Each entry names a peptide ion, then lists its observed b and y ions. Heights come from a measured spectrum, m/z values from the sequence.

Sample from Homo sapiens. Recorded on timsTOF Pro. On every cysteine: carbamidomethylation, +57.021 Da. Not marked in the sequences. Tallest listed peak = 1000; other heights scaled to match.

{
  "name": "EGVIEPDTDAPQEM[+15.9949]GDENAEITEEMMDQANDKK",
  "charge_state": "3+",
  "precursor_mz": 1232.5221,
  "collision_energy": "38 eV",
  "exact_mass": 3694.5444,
  "msms": [[286.140,1000,"b3"],[399.224,292,"b4"],[528.266,354,"b5"],[841.394,306,"b8"],[956.421,349,"b9"]]
}

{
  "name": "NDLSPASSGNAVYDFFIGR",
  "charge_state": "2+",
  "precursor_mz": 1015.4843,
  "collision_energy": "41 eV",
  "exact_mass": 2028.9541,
  "msms": [[230.077,978,"b2"],[232.140,592,"y2"],[343.161,1000,"b3"],[345.224,663,"y3"],[430.193,348,"b4"],[492.293,543,"y4"],[527.246,435,"b5"],[598.283,408,"b6"],[639.361,446,"y5"],[685.315,462,"b7"],[754.388,120,"y6"],[772.347,413,"b8"],[829.369,250,"b9"],[917.452,543,"y7"],[943.412,625,"b10"],[1014.449,348,"b11"],[1016.520,810,"y8"],[1087.557,272,"y9"],[1113.517,158,"b12"],[1201.600,348,"y10"],[1258.621,272,"y11"],[1276.580,293,"b13"],[1345.654,636,"y12"],[1432.686,326,"y13"],[1503.723,418,"y14"],[1600.775,152,"y15"]]
}

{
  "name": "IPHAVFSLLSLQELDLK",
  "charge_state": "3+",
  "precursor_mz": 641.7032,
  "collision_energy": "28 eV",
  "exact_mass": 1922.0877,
  "msms": [[375.224,366,"y3"],[429.750,440,"y7^2"],[488.308,162,"y4"],[489.792,609,"b9^2"],[533.308,92,"b10^2"],[617.350,250,"y5"],[665.377,232,"b6"],[745.409,201,"y6"],[752.409,327,"b7"],[858.493,194,"y7"],[865.493,1000,"b8"],[945.525,85,"y8"],[1058.609,243,"y9"],[1065.609,183,"b10"]]
}

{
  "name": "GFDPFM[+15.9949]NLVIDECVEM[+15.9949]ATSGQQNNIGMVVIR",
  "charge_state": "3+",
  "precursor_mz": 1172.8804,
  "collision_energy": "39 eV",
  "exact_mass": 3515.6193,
  "msms": [[320.124,455,"b3"],[486.340,488,"y4"],[674.402,273,"y6"],[932.456,1000,"y17^2"],[1015.572,256,"y9"],[1240.583,834,"y22^2"]]
}

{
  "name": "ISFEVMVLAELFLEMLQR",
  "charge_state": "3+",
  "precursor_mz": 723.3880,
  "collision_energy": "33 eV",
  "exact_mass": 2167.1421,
  "msms": [[547.302,824,"y4"],[576.303,696,"b5"],[676.345,774,"y5"],[789.429,647,"y6"],[806.412,1000,"b7"],[936.497,196,"y7"],[1119.575,794,"b10"]]
}

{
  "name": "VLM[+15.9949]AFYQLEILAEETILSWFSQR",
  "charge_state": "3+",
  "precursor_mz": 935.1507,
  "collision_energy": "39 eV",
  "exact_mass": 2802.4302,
  "msms": [[303.178,725,"y2"],[390.210,450,"y3"],[405.698,1000,"y6^2"],[537.278,309,"y4"],[569.306,503,"y9^2"],[578.301,658,"b5"],[698.349,671,"y11^2"],[723.357,665,"y5"],[741.364,383,"b6"],[810.389,463,"y6"],[869.423,557,"b7"],[923.473,228,"y7"],[1036.557,322,"y8"],[1111.549,269,"b9"],[1113.576,356,"y18^2"],[1137.605,329,"y9"],[1266.648,470,"y10"],[1337.717,302,"b11"],[1395.690,966,"y11"],[1537.797,356,"b13"]]
}

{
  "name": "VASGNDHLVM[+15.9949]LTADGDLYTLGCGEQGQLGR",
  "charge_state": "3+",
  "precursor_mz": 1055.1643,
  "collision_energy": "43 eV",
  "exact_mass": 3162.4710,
  "msms": [[232.140,697,"y2"],[345.224,443,"y3"],[473.283,41,"y4"],[502.733,398,"y9^2"],[520.745,516,"b10^2"],[530.305,615,"y5"],[531.243,425,"y10^2"],[544.236,181,"b6"],[587.785,281,"y11^2"],[627.811,543,"b12^2"],[658.363,434,"y6"],[681.295,258,"b7"],[719.841,878,"y13^2"],[720.843,475,"b14^2"],[749.354,398,"b15^2"],[787.406,778,"y7"],[794.379,353,"b8"],[806.867,443,"b16^2"],[844.427,41,"y8"],[863.409,398,"b17^2"],[893.448,430,"b9"],[944.941,353,"b18^2"],[955.439,335,"y18^2"],[995.465,371,"b19^2"],[1004.458,1000,"y9"],[1005.963,285,"y19^2"],[1040.483,262,"b10"],[1061.479,869,"y10"],[1062.505,217,"y20^2"],[1080.518,217,"b21^2"],[1153.567,425,"b11"],[1160.533,249,"b22^2"],[1174.563,195,"y11"],[1275.611,199,"y12"],[1325.652,258,"b13"],[1438.674,267,"y13"]]
}

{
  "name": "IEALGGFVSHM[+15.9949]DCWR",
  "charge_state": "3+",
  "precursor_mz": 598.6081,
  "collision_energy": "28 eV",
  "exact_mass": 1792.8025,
  "msms": [[314.171,256,"b3"],[427.255,323,"b4"],[460.679,1000,"y6^2"],[504.195,512,"y7^2"],[521.229,835,"y3"],[553.729,841,"y8^2"],[636.256,482,"y4"],[655.774,402,"y10^2"],[684.285,616,"y11^2"],[740.827,787,"y12^2"],[776.345,274,"y13^2"],[783.291,433,"y5"],[840.867,695,"y14^2"],[1007.382,457,"y7"]]
}

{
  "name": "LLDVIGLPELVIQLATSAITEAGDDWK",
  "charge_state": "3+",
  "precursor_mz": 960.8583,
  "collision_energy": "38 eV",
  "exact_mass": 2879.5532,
  "msms": [[342.202,1000,"b3"],[441.271,228,"b4"],[554.355,439,"b5"],[563.246,884,"y4"],[596.778,529,"y11^2"],[611.376,524,"b6"],[620.267,534,"y5"],[647.302,603,"y12^2"],[691.305,492,"y6"],[724.460,571,"b7"],[820.347,291,"y7"],[821.513,249,"b8"],[921.395,185,"y8"],[1034.479,698,"y9"],[1063.640,312,"b10"],[1079.057,476,"y20^2"],[1105.516,312,"y10"],[1162.708,593,"b11"],[1164.110,281,"y22^2"],[1270.186,228,"y24^2"],[1293.596,63,"y12"]]
}

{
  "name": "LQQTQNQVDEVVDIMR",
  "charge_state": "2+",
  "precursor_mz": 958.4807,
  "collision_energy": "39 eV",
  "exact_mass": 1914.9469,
  "msms": [[242.150,956,"b2"],[306.159,558,"y2"],[370.208,455,"b3"],[419.243,460,"y3"],[471.256,554,"b4"],[534.270,1000,"y4"],[599.315,621,"b5"],[633.339,379,"y5"],[713.358,281,"b6"],[732.407,277,"y6"],[841.416,406,"b7"],[861.450,188,"y7"],[940.485,317,"b8"],[976.477,161,"y8"],[1055.512,259,"b9"],[1075.545,107,"y9"],[1184.554,322,"b10"],[1203.604,415,"y10"],[1283.623,241,"b11"],[1317.647,89,"y11"],[1445.705,192,"y12"]]
}

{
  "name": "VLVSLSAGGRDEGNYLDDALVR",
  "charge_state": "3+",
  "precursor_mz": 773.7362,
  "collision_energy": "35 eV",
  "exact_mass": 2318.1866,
  "msms": [[312.228,425,"b3"],[399.260,575,"b4"],[401.227,357,"y7^2"],[458.309,291,"y4"],[573.336,436,"y5"],[670.413,771,"b7"],[678.349,391,"b14^2"],[688.362,296,"y6"],[768.376,274,"y13^2"],[796.887,235,"y14^2"],[801.446,246,"y7"],[816.423,235,"b16^2"],[825.398,1000,"y15^2"],[860.916,464,"y16^2"],[904.432,916,"y17^2"],[960.974,503,"y18^2"],[1004.490,732,"y19^2"],[1054.024,279,"y20^2"],[1055.584,503,"b11"],[1110.566,291,"y21^2"]]
}

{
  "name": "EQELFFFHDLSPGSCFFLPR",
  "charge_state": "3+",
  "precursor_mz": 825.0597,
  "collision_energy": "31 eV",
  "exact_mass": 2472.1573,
  "msms": [[258.108,772,"b2"],[385.256,821,"y3"],[532.324,1000,"y4"],[540.768,979,"y9^2"],[679.393,138,"y5"],[697.325,469,"b11^2"],[766.869,766,"y13^2"],[840.404,290,"y14^2"],[1080.530,372,"y9"],[1108.535,76,"y18^2"],[1167.562,228,"y10"]]
}